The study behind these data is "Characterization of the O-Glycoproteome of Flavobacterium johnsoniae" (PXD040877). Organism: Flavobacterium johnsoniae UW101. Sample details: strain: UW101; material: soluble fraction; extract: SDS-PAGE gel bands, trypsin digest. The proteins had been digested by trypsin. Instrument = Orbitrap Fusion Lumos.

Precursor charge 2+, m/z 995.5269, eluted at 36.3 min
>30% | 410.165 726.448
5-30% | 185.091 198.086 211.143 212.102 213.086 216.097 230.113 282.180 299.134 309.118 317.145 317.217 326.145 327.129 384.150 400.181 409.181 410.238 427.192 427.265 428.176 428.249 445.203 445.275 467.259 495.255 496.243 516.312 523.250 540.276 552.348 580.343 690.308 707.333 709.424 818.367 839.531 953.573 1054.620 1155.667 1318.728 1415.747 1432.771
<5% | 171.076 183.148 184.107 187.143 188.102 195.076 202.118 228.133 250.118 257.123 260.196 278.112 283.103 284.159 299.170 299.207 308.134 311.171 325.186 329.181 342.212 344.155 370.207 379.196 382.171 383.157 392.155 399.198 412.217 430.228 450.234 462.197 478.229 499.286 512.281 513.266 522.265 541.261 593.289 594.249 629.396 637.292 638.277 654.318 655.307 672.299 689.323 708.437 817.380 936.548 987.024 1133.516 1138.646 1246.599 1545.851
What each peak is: 726.448 (y7+), 1155.667 (y11+), 516.312 (y5+), 428.176 (b4-NH3+), 1432.771 (y13+), 839.531 (y8+), 1054.620 (y10+), 427.192 (b4-H2O+), 1318.728 (y12+), 445.275 (y4+), 317.217 (y3+), 216.097 (int TN), 953.573 (y9+), 230.113 (b2+), 410.238 (int PLAQ), 428.249 (y4-NH3+), 580.343 (int PLAQGI), 467.259 (int PLAQG), 445.203 (b4+), 198.086 (int TN-H2O), 212.102 (b2-H2O+), 282.180 (int PLA), 299.134 (int TNT-H2O), 327.129 (b3-NH3+), 427.265 (y4-H2O+), 818.367 (b7-NH3+), 326.145 (b3-H2O+), 317.145 (int TNT), 709.424 (y7-NH3+), 540.276 (b5-H2O+), 1415.747 (y13-NH3+), 213.086 (b2-NH3+), 211.143 (int LP), 329.181 (int NTI), 1133.516 (b10-H2O+), 654.318 (b6-H2O+), 278.112 (int NY), 1545.851 (y14+), 629.396 (y6+), 1246.599 (b11-H2O+), 430.228 (int TNTI), 344.155 (b3+), 183.148 (int LP-CO), 299.207 (y3-H2O+), 257.123 (int AQG), 311.171 (int NTI-H2O), 817.380 (b7-H2O+), 299.170 (int QGI), 188.102 (int TN-CO), 250.118 (int NY-CO), 541.261 (b5-NH3+), 228.133 (int IN), 370.207 (int LAQG), 325.186 (int NLP), 1138.646 (y11-NH3+), 936.548 (y9-NH3+), 202.118 (a2+), 499.286 (y5-NH3+), 260.196 (y2+), 987.024 (parent-NH3++), 655.307 (b6-NH3+)
Possible identities: {"QTNTINYTTNLPLAQGIK": 0.99}
Share of listed intensity explained: 74%; Species: Flavobacterium johnsoniae; Measured neutral mass: 1989.039 Da; Order not shown by the fragments: Q1-T2, I17-K18